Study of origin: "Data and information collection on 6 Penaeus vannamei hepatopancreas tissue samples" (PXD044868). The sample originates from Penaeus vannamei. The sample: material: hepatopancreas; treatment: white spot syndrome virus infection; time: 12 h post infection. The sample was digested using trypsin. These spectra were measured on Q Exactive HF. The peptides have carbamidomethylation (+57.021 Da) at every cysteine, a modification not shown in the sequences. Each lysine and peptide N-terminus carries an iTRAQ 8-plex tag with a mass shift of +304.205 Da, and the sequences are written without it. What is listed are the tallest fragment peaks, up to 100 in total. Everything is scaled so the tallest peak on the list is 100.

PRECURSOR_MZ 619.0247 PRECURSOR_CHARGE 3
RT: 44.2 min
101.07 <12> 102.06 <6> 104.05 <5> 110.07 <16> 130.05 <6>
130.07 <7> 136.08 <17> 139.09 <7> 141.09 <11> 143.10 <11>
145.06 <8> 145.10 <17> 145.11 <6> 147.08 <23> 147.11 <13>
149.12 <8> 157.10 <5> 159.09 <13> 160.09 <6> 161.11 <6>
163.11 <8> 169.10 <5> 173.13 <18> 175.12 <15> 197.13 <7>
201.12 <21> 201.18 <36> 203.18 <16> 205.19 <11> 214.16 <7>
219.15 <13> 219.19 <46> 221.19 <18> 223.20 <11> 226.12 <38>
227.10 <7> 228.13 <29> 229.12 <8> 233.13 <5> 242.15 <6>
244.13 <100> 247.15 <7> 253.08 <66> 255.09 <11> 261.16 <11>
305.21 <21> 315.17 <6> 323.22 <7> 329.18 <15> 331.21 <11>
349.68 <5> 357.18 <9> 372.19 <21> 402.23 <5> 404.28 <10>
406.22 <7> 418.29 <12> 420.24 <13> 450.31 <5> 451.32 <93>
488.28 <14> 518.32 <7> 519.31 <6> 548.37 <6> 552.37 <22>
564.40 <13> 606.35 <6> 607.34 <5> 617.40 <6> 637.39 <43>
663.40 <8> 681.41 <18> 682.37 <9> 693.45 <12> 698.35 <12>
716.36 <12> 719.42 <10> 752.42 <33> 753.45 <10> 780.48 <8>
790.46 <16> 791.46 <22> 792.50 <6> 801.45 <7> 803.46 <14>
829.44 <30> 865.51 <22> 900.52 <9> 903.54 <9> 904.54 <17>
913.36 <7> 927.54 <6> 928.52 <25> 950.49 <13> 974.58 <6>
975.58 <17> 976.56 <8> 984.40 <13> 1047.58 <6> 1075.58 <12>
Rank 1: VNVEGM[+15.9949]LVELK
Estimated confidence: fairly confident
PTMs: oxidation on M6
Formula: C68[13C]14H143N19[15N]2O24S
Calculated mass: 1854.0746 Da
Matched intensity: 14%
Backbone bonds with an ion: 9 of 10
Protein's organism: Penaeus vannamei
Precursor neutral mass: 1854.052 Da
Assigned peaks:
| m/z | ion |
|---|---|
| 451.32 | y(1) |
| 564.40 | y(2) |
| 693.45 | y(3) |
| 792.50 | y(4) |
| 404.28 | b(1) |
| 518.32 | b(2) |
| 617.40 | b(3) |
| 803.46 | b(5) |
| 950.49 | b(6) |
| 102.06 | imm. E |
| 104.05 | imm. M |
| 305.21 | tag ion |